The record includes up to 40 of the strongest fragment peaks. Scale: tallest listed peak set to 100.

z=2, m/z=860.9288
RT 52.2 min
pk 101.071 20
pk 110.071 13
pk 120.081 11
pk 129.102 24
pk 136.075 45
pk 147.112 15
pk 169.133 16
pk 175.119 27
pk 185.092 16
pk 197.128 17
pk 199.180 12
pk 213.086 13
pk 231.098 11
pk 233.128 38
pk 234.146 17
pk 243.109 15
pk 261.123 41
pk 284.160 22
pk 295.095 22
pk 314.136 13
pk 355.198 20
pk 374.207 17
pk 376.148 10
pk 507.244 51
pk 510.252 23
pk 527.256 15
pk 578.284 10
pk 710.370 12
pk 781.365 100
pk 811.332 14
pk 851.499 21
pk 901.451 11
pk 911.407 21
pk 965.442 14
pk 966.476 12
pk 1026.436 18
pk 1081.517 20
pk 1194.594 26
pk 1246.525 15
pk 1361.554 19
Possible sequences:
1) ANQNVIDQQSLFESK | secure, 99%
Formula: C73H117N21O27
Theoretical neutral mass: 1719.8428 Da
Precursor error: +0.2 ppm
Share of listed intensity explained: 23%
Bonds covered: 7 of 14
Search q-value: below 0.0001
Neutral mass: 1719.843 Da
Interpreted peaks: y10 = 1194.59, y1-H2O = 129.10, y4 = 510.25, imm Q = 101.07, y9 = 1081.52, y2 = 234.15, b5 = 527.26, y1 = 147.11, y8 = 966.48, y6 = 710.37, imm F = 120.08

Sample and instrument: In terms of species, the sample is from Drosophila melanogaster. The digestion used trypsin. Spectra were acquired by HCD fragmentation; the instrument was Q Exactive.